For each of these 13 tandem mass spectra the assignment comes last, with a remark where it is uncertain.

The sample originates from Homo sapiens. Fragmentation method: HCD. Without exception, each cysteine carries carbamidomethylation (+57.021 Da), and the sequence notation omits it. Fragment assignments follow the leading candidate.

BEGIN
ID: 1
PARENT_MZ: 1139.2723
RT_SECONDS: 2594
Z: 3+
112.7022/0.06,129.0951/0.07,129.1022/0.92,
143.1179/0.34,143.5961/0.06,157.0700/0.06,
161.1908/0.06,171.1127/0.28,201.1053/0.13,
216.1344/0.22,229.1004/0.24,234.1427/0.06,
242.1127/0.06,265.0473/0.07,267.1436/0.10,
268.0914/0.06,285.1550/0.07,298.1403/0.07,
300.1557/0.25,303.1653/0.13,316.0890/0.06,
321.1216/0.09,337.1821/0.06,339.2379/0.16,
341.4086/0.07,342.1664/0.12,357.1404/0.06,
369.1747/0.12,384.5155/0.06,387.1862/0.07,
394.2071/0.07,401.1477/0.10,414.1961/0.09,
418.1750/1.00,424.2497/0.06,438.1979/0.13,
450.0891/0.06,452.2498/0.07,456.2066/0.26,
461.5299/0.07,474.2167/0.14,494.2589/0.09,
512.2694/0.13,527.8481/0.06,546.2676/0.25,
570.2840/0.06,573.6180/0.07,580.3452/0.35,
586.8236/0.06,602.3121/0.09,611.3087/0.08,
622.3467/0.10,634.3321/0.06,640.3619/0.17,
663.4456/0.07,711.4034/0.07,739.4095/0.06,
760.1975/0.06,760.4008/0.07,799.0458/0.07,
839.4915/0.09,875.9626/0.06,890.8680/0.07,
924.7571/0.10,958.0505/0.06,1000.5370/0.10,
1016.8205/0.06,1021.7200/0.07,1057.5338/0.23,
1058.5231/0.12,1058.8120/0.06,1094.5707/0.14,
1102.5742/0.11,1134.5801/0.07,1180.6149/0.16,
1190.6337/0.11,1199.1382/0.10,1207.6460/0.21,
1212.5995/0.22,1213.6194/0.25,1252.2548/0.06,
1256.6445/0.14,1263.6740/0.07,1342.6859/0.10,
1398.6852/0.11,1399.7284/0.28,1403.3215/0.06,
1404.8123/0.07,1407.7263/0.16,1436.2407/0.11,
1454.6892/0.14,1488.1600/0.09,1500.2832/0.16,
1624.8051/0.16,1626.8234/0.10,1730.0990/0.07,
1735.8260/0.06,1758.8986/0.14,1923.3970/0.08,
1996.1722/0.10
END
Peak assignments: 321.1216 -> y3 | 418.1750 -> y4 | 546.2676 -> y5 | 760.4008 -> y7 | 1057.5338 -> y10 | 1256.6445 -> y12 | 1624.8051 -> y16 | 1102.5742 -> y22++ | 1407.7263 -> y28++ | 171.1127 -> b2 | 300.1557 -> b3 | 387.1862 -> b4 | 474.2167 -> b5 | 602.3121 -> b6 | 1212.5995 -> b12 | 401.1477 -> y4-NH3 | 369.1747 -> b4-H2O | 456.2066 -> b5-H2O | 143.1179 -> a2 | 242.1127 -> internal-PSG | 285.1550 -> internal-SSK-H2O | 298.1403 -> internal-PAE | 303.1653 -> internal-SSK | 339.2379 -> internal-KPL | 452.2498 -> internal-PSGPL | 512.2694 -> internal-PAETL | 580.3452 -> internal-PSGPLK | 611.3087 -> internal-PLSNAQ | 640.3619 -> internal-PAETLK
Ranking:
* AVESSKPLSNAQPSGPLKPVGN[Deamidated]AKPAETLKPMGN: 75%
* AVESSKPLSN[Deamidated]AQPSGPLKPVGNAKPAETLKPMGN: 5%
Positional isomers that this scan does not fully resolve.

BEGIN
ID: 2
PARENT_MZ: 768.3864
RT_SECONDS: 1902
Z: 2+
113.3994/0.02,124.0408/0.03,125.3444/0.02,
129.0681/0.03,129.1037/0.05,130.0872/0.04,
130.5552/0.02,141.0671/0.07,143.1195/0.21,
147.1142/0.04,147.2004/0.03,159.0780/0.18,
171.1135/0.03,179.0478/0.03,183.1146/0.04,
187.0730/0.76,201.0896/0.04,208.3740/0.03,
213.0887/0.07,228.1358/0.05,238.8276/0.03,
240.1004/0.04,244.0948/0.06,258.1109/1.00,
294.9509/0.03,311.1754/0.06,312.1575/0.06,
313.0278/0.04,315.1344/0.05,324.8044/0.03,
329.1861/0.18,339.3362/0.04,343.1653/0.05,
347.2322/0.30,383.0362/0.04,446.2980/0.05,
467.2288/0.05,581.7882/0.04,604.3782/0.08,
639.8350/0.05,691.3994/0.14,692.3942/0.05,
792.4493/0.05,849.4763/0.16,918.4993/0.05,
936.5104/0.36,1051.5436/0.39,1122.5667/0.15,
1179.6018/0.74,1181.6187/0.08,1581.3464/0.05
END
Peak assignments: 147.1142 -> y1 | 347.2322 -> y3 | 446.2980 -> y4 | 604.3782 -> y6 | 691.3994 -> y7 | 792.4493 -> y8 | 849.4763 -> y9 | 936.5104 -> y10 | 1051.5436 -> y11 | 1122.5667 -> y12 | 1179.6018 -> y13 | 639.8350 -> y14++ | 187.0730 -> b2 | 258.1109 -> b3 | 129.1037 -> y1-H2O | 130.0872 -> y1-NH3 | 918.4993 -> y10-H2O | 581.7882 -> y13-NH3++ | 240.1004 -> b3-H2O | 467.2288 -> b6-H2O | 159.0780 -> a2 | 129.0681 -> internal-GA | 143.1195 -> internal-AV-CO | 171.1135 -> internal-AV | 201.0896 -> internal-EA | 228.1358 -> internal-AVG | 244.0948 -> internal-GAD | 343.1653 -> internal-VGAD
Ranking:
* GEAVGADSGTSSAVSLK: 99%

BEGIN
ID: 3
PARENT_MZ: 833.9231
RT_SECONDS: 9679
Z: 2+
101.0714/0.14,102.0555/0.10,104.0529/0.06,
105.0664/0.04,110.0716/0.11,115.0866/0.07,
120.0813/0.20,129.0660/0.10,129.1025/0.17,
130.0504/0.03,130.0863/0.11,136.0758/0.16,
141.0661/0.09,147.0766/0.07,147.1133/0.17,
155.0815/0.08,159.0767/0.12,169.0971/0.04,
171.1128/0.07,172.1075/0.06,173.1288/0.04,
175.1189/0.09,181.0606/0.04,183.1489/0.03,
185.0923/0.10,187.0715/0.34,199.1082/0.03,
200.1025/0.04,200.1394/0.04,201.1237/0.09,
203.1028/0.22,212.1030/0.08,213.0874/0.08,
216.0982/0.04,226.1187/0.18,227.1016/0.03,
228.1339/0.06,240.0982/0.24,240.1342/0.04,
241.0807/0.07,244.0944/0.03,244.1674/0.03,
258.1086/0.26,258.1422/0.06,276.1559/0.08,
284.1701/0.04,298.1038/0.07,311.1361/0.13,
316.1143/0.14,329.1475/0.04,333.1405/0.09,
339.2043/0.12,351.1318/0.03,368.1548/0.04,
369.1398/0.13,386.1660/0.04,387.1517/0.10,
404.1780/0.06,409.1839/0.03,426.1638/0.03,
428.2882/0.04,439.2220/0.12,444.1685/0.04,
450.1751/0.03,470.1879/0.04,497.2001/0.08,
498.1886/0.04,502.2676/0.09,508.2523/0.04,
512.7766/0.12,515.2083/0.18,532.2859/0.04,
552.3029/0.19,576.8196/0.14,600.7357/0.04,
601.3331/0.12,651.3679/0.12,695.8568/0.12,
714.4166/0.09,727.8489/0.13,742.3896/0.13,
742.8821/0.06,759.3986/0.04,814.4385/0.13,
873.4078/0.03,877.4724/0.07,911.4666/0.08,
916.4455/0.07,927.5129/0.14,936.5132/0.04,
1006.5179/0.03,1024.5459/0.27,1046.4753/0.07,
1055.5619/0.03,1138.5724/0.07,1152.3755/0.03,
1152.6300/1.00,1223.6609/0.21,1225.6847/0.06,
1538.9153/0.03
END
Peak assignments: 147.1133 -> y1 | 276.1559 -> y2 | 439.2220 -> y3 | 552.3029 -> y4 | 651.3679 -> y5 | 814.4385 -> y6 | 927.5129 -> y7 | 1055.5619 -> y8 | 1152.6300 -> y9 | 576.8196 -> y9++ | 1223.6609 -> y10 | 187.0715 -> b2 | 316.1143 -> b3 | 444.1685 -> b4 | 515.2083 -> b5 | 129.1025 -> y1-H2O | 130.0863 -> y1-NH3 | 258.1422 -> y2-H2O | 298.1038 -> b3-H2O | 426.1638 -> b4-H2O | 497.2001 -> b5-H2O | 498.1886 -> b5-NH3 | 159.0767 -> a2 | 311.1361 -> internal-EQA-H2O | 329.1475 -> internal-EQA | 339.2043 -> internal-PQL | 369.1398 -> internal-EEQ-H2O | 387.1517 -> internal-EEQ | 502.2676 -> internal-PQLY | 601.3331 -> internal-PQLYV | 714.4166 -> internal-PQLYVL | 101.0714 -> imm. Q | 102.0555 -> imm. E | 136.0758 -> imm. Y
Ranking:
* GEEQAPQLYVLYEK: 99%

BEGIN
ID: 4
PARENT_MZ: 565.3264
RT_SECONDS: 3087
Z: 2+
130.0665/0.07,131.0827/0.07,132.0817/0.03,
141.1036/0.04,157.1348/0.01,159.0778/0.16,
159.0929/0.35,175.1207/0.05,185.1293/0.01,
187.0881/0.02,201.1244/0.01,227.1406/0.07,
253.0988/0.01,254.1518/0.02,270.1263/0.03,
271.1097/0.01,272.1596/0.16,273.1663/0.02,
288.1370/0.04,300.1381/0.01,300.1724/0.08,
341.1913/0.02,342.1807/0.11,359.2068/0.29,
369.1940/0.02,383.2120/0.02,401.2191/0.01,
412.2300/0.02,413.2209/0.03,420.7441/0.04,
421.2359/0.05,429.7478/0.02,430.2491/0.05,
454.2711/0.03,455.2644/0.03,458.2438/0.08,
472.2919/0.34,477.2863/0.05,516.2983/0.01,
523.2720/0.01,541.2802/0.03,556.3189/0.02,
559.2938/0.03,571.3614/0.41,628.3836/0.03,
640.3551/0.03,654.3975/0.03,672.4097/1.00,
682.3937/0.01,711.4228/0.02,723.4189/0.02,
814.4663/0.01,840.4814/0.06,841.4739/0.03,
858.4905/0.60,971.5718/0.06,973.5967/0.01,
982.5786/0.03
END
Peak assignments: 175.1207 -> y1 | 359.2068 -> y3 | 472.2919 -> y4 | 571.3614 -> y5 | 672.4097 -> y6 | 858.4905 -> y7 | 429.7478 -> y7++ | 971.5718 -> y8 | 159.0778 -> b2 | 272.1596 -> b3 | 458.2438 -> b4 | 559.2938 -> b5 | 342.1807 -> y3-NH3 | 455.2644 -> y4-NH3 | 654.3975 -> y6-H2O | 840.4814 -> y7-H2O | 420.7441 -> y7-H2O++ | 421.2359 -> y7-NH3++ | 477.2863 -> y8-H2O++ | 254.1518 -> b3-H2O | 541.2802 -> b5-H2O | 640.3551 -> b6-H2O | 131.0827 -> a2 | 430.2491 -> a4 | 556.3189 -> p-H2O++ | 157.1348 -> internal-AL-CO | 185.1293 -> internal-AL | 201.1244 -> internal-TV | 270.1263 -> internal-WT-H2O | 288.1370 -> internal-WT | 300.1724 -> internal-LW | 383.2120 -> internal-LWT-H2O | 401.2191 -> internal-LWT | 159.0929 -> imm. W
Ranking:
* SALWTVLPSR: 99%

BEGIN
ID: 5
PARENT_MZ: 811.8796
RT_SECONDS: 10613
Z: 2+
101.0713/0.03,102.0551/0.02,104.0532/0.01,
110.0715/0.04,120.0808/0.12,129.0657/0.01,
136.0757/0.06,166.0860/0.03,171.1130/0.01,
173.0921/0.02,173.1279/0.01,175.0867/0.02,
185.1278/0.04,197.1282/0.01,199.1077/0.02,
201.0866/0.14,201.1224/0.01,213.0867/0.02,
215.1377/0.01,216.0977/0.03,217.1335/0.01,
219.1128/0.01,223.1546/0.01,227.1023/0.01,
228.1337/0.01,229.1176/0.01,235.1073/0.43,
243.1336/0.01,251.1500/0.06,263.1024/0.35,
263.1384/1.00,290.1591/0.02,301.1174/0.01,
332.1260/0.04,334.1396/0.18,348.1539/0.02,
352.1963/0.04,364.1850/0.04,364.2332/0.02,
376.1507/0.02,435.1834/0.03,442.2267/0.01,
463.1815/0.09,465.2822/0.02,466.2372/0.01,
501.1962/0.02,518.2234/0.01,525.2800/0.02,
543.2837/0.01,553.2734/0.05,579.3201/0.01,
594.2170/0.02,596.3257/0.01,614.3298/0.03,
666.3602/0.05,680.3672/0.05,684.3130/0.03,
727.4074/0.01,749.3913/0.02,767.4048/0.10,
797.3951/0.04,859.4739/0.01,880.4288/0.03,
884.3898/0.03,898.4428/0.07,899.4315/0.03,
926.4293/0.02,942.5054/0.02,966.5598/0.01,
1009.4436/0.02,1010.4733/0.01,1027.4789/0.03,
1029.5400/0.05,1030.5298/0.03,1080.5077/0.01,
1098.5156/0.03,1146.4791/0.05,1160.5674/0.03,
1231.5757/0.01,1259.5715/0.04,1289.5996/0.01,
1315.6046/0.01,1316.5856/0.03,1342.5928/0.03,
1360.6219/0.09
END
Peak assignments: 166.0860 -> y1 | 263.1384 -> y2 | 364.1850 -> y3 | 614.3298 -> y5 | 727.4074 -> y6 | 942.5054 -> y8 | 1029.5400 -> y9 | 1160.5674 -> y10 | 1289.5996 -> y11 | 263.1024 -> b2 | 334.1396 -> b3 | 463.1815 -> b4 | 594.2170 -> b5 | 1009.4436 -> b9 | 1146.4791 -> b10 | 1259.5715 -> b11 | 1360.6219 -> b12 | 596.3257 -> y5-H2O | 1342.5928 -> b12-H2O | 235.1073 -> a2 | 435.1834 -> a4 | 1231.5757 -> a11 | 171.1130 -> internal-TP-CO | 173.0921 -> internal-AE-CO | 197.1282 -> internal-LT-H2O | 199.1077 -> internal-TP | 201.0866 -> internal-AE | 215.1377 -> internal-LT | 216.0977 -> internal-SQ | 219.1128 -> internal-FA | 223.1546 -> internal-LH-CO | 251.1500 -> internal-LH | 332.1260 -> internal-AEM | 348.1539 -> internal-FAE | 352.1963 -> internal-HLT | 364.2332 -> internal-LHL | 465.2822 -> internal-LHLT | 466.2372 -> internal-SQLH | 101.0713 -> imm. Q | 102.0551 -> imm. E | 104.0532 -> imm. M | 110.0715 -> imm. H | 120.0808 -> imm. F
Ranking:
* DFAEMSSQLHLTPF: 99%

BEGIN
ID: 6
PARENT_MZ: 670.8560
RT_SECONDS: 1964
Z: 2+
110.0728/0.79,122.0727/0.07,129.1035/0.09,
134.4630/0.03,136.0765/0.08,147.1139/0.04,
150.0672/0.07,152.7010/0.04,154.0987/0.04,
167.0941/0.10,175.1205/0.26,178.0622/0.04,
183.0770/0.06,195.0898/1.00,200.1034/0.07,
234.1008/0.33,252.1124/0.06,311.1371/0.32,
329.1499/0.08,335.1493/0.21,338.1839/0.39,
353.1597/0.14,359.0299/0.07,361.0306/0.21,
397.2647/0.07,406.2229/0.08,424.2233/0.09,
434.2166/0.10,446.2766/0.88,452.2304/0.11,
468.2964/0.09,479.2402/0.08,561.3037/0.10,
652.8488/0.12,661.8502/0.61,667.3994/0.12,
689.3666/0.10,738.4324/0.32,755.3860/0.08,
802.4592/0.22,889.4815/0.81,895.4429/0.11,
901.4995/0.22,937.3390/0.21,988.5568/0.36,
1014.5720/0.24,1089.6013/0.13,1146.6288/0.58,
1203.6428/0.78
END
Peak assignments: 175.1205 -> y1 | 446.2766 -> y4 | 561.3037 -> y5 | 689.3666 -> y6 | 802.4592 -> y7 | 889.4815 -> y8 | 988.5568 -> y9 | 1089.6013 -> y10 | 1146.6288 -> y11 | 1203.6428 -> y12 | 195.0898 -> b2 | 252.1124 -> b3 | 353.1597 -> b4 | 452.2304 -> b5 | 895.4429 -> b9 | 234.1008 -> b3-H2O | 335.1493 -> b4-H2O | 434.2166 -> b5-H2O | 167.0941 -> a2 | 661.8502 -> p-H2O++ | 110.0728 -> imm. H
Ranking:
* HGGTVSLQDAVTR: 99%

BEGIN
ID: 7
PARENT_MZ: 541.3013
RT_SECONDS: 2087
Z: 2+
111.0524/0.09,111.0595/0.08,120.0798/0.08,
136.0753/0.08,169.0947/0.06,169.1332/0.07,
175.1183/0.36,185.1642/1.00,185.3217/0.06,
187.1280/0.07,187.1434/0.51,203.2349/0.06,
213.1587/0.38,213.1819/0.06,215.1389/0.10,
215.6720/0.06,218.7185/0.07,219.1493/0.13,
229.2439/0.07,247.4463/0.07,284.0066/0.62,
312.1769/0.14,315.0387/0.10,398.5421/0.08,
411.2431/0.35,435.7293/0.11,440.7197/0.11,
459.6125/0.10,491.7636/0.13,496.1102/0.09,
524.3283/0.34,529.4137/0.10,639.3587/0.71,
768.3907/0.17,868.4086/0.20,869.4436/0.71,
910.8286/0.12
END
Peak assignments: 175.1183 -> y1 | 312.1769 -> y2 | 411.2431 -> y3 | 524.3283 -> y4 | 639.3587 -> y5 | 768.3907 -> y6 | 869.4436 -> y7 | 491.7636 -> y8++ | 213.1587 -> b2 | 185.1642 -> a2 | 187.1434 -> internal-LT-CO | 215.1389 -> internal-LT
Ranking:
* VLTEDIVHR: 99%

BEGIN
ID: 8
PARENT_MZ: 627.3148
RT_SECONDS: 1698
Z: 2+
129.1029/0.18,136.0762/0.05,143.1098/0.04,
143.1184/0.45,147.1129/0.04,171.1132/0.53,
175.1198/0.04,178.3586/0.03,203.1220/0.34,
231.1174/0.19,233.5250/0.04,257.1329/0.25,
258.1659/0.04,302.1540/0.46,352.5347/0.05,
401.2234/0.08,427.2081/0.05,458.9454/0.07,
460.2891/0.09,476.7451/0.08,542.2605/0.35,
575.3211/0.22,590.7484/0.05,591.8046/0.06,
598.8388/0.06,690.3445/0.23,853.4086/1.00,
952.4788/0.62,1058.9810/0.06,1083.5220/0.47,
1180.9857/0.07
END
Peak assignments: 147.1129 -> y1 | 460.2891 -> y4 | 575.3211 -> y5 | 690.3445 -> y6 | 853.4086 -> y7 | 427.2081 -> y7++ | 952.4788 -> y8 | 476.7451 -> y8++ | 1083.5220 -> y9 | 542.2605 -> y9++ | 591.8046 -> y10++ | 171.1132 -> b2 | 302.1540 -> b3 | 401.2234 -> b4 | 129.1029 -> y1-H2O | 143.1184 -> a2 | 203.1220 -> internal-VM-CO | 231.1174 -> internal-VM | 136.0762 -> imm. Y
Ranking:
* AVMVYDDANKK: 99%

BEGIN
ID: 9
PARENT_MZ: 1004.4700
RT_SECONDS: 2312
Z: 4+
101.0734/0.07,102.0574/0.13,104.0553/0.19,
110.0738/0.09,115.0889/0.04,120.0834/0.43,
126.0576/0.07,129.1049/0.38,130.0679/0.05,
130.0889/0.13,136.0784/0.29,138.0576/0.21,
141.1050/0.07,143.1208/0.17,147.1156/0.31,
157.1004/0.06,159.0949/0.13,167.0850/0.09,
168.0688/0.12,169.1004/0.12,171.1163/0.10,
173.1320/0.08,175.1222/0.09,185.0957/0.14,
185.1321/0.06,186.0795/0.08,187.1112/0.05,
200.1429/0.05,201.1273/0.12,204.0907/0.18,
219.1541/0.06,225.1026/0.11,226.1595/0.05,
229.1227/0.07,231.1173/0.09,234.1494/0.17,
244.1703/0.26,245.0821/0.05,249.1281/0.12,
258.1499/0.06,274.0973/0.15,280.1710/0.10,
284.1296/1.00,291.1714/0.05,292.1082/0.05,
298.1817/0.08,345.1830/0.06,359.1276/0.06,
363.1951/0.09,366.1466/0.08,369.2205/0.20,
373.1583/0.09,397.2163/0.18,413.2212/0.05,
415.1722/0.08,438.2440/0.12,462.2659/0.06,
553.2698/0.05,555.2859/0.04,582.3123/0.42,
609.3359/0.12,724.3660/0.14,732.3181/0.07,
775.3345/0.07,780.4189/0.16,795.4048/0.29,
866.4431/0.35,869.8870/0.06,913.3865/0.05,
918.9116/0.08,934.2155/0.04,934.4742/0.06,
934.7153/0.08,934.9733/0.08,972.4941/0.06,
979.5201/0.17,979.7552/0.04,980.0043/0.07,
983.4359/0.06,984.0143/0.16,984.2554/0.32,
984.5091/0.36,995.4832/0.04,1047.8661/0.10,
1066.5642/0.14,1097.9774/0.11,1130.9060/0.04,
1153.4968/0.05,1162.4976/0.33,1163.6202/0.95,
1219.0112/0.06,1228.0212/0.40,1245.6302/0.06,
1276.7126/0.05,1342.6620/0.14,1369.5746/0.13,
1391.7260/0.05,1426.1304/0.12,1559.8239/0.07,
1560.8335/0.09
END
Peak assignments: 147.1156 -> y1 | 234.1494 -> y2 | 363.1951 -> y3 | 462.2659 -> y4 | 609.3359 -> y5 | 724.3660 -> y6 | 795.4048 -> y7 | 866.4431 -> y8 | 979.5201 -> y9 | 1066.5642 -> y10 | 1163.6202 -> y11 | 582.3123 -> y11++ | 1276.7126 -> y12 | 1391.7260 -> y13 | 1559.8239 -> y15 | 780.4189 -> y15++ | 129.1049 -> y1-H2O | 130.0889 -> y1-NH3 | 345.1830 -> y3-H2O | 102.0574 -> imm. E | 104.0553 -> imm. M | 110.0738 -> imm. H | 120.0834 -> imm. F | 1560.8335 -> y15 M+1
Ranking:
* [Carbamyl]-CEKPLLEKSHCIAEVENDEMPADLPSLAADFVESK: 60%

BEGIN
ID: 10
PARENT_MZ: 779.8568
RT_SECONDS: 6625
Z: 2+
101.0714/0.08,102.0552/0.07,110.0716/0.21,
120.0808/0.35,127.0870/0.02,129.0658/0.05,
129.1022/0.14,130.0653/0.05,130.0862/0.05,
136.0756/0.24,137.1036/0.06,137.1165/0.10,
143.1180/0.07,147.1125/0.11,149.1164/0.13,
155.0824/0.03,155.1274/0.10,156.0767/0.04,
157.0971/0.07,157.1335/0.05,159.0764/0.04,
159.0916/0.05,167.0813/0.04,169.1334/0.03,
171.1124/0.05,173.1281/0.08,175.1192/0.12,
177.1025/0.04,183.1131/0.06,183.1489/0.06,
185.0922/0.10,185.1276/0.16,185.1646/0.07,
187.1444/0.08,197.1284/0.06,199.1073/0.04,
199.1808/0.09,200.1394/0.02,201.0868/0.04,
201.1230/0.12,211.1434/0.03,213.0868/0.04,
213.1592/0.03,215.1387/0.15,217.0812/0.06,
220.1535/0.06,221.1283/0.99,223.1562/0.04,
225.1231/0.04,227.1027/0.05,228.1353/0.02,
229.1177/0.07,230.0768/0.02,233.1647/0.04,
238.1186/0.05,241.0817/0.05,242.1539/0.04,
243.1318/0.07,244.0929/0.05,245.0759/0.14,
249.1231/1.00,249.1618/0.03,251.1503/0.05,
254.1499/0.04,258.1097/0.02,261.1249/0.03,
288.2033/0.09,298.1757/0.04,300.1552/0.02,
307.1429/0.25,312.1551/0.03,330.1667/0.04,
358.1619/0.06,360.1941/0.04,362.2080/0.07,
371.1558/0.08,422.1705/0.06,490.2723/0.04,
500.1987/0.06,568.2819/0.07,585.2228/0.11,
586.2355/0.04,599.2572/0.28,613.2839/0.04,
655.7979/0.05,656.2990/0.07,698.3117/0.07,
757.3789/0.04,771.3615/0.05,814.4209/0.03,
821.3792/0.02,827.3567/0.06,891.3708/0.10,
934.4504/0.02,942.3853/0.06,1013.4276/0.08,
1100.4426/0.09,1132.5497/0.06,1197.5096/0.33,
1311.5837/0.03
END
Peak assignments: 147.1125 -> y1 | 307.1429 -> y2 | 422.1705 -> y3 | 698.3117 -> y5 | 827.3567 -> y6 | 942.3853 -> y7 | 1013.4276 -> y8 | 1100.4426 -> y9 | 1197.5096 -> y10 | 599.2572 -> y10++ | 655.7979 -> y11++ | 249.1231 -> b2 | 362.2080 -> b3 | 129.1022 -> y1-H2O | 130.0862 -> y1-NH3 | 221.1283 -> a2 | 157.0971 -> internal-PS-CO | 159.0764 -> internal-SA | 167.0813 -> internal-PS-H2O | 183.1489 -> internal-LP-CO | 185.0922 -> internal-PS | 211.1434 -> internal-LP | 215.1387 -> internal-EI-CO | 217.0812 -> internal-DE-CO | 225.1231 -> internal-EI-H2O | 243.1318 -> internal-EI | 245.0759 -> internal-DE | 298.1757 -> internal-LPS | 358.1619 -> internal-DEI | 371.1558 -> internal-PSAD | 500.1987 -> internal-PSADE | 613.2839 -> internal-PSADEI | 102.0552 -> imm. E | 120.0808 -> imm. F | 136.0756 -> imm. Y | 656.2990 -> y11++ M+1
Ranking:
* TFLPSADEIYDCK: 99%

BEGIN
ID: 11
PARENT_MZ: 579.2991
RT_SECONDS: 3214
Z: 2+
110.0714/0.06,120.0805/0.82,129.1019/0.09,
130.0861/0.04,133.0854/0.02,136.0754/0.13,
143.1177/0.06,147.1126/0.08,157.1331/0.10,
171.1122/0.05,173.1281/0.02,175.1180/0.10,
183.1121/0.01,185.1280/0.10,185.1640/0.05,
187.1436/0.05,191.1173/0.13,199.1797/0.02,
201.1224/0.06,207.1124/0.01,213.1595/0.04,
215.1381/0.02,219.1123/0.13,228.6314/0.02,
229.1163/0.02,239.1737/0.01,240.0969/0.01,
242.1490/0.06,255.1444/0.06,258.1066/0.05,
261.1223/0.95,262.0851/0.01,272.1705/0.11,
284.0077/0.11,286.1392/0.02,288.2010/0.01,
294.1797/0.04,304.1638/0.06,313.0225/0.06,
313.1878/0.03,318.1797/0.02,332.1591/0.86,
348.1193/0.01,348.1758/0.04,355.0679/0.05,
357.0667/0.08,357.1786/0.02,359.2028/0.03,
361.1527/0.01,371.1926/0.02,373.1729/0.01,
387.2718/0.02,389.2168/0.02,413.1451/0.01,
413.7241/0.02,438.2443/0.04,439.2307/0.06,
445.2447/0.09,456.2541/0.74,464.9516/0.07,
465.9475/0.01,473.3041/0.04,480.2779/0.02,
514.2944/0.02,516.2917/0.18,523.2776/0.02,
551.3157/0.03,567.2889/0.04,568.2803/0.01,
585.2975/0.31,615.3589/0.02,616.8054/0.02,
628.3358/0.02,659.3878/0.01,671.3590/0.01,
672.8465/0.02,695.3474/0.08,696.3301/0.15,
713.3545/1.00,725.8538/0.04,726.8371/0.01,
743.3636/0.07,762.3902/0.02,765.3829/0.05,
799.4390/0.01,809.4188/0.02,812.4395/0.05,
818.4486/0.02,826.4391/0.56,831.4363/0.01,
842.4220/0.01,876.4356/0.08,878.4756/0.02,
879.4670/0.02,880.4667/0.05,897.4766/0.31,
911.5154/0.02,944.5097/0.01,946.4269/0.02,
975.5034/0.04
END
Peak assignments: 175.1180 -> y1 | 272.1705 -> y2 | 359.2028 -> y3 | 456.2541 -> y4 | 585.2975 -> y5 | 713.3545 -> y6 | 357.1786 -> y6++ | 826.4391 -> y7 | 413.7241 -> y7++ | 897.4766 -> y8 | 261.1223 -> b2 | 332.1591 -> b3 | 445.2447 -> b4 | 255.1444 -> y2-NH3 | 438.2443 -> y4-H2O | 439.2307 -> y4-NH3 | 567.2889 -> y5-H2O | 695.3474 -> y6-H2O | 696.3301 -> y6-NH3 | 348.1758 -> y6-H2O++ | 809.4188 -> y7-NH3 | 879.4670 -> y8-H2O | 304.1638 -> a3 | 157.1331 -> internal-AI-CO | 185.1280 -> internal-AI | 191.1173 -> internal-FA-CO | 219.1123 -> internal-FA | 240.0969 -> internal-QE-H2O | 242.1490 -> internal-IQ | 258.1066 -> internal-QE | 313.1878 -> internal-AIQ | 371.1926 -> internal-IQE | 120.0805 -> imm. F
Ranking:
* [Acetyl]-AFAIQEPSPR: 99%

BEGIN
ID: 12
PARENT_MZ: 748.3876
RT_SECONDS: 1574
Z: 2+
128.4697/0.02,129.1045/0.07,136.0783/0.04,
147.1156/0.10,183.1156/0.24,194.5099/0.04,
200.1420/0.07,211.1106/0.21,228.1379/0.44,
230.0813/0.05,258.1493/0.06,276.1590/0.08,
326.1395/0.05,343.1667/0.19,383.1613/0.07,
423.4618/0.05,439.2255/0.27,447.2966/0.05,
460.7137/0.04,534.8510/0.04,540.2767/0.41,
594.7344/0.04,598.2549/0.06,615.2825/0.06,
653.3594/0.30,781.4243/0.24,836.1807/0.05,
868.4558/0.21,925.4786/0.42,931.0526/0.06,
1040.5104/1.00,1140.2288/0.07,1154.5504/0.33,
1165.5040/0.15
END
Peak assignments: 147.1156 -> y1 | 276.1590 -> y2 | 439.2255 -> y3 | 540.2767 -> y4 | 653.3594 -> y5 | 781.4243 -> y6 | 868.4558 -> y7 | 925.4786 -> y8 | 1040.5104 -> y9 | 1154.5504 -> y10 | 129.1045 -> y1-H2O | 258.1493 -> y2-H2O | 200.1420 -> internal-LN-CO | 228.1379 -> internal-LN | 230.0813 -> internal-ND | 343.1667 -> internal-LND | 136.0783 -> imm. Y
Ranking:
* VKLNDGSQITYEK with an M+1 precursor: 45%
* VKLN[Deamidated]DGSQITYEK: 45%
A deamidated peptide is hard to tell from a heavier isotope of the unmodified one.

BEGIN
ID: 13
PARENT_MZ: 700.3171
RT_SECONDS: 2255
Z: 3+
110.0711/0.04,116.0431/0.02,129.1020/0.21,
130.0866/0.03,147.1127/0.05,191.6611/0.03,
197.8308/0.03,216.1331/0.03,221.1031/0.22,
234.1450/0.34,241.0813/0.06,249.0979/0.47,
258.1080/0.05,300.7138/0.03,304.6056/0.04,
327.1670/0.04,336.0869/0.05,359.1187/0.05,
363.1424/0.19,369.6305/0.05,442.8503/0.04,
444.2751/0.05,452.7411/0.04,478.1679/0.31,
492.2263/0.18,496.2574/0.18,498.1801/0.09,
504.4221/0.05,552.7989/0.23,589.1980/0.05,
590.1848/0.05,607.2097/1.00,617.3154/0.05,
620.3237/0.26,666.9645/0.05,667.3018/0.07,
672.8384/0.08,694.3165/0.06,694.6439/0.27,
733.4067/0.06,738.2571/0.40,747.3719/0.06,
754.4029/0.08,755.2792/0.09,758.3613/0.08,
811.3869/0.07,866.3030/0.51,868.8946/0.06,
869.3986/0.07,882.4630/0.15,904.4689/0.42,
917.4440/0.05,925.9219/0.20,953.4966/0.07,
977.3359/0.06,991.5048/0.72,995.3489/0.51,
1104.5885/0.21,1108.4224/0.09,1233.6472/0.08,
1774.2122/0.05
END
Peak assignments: 147.1127 -> y1 | 234.1450 -> y2 | 492.2263 -> y4 | 620.3237 -> y5 | 733.4067 -> y6 | 904.4689 -> y8 | 452.7411 -> y8++ | 991.5048 -> y9 | 496.2574 -> y9++ | 1104.5885 -> y10 | 552.7989 -> y10++ | 1233.6472 -> y11 | 617.3154 -> y11++ | 811.3869 -> y14++ | 925.9219 -> y16++ | 249.0979 -> b2 | 363.1424 -> b3 | 478.1679 -> b4 | 607.2097 -> b5 | 738.2571 -> b6 | 369.6305 -> b6++ | 866.3030 -> b7 | 995.3489 -> b8 | 498.1801 -> b8++ | 1108.4224 -> b9 | 868.8946 -> b15++ | 129.1020 -> y1-H2O | 130.0866 -> y1-NH3 | 216.1331 -> y2-H2O | 672.8384 -> y12-NH3++ | 589.1980 -> b5-H2O | 590.1848 -> b5-NH3 | 977.3359 -> b8-H2O | 221.1031 -> a2 | 694.3165 -> p-H2O+++ | 694.6439 -> p-NH3+++ | 258.1080 -> internal-QE | 359.1187 -> internal-NDE | 110.0711 -> imm. H | 869.3986 -> b15++ M+1
Ranking:
* [Gln->pyro-Glu]-QHNDEMQELSGNIKEESK: 99%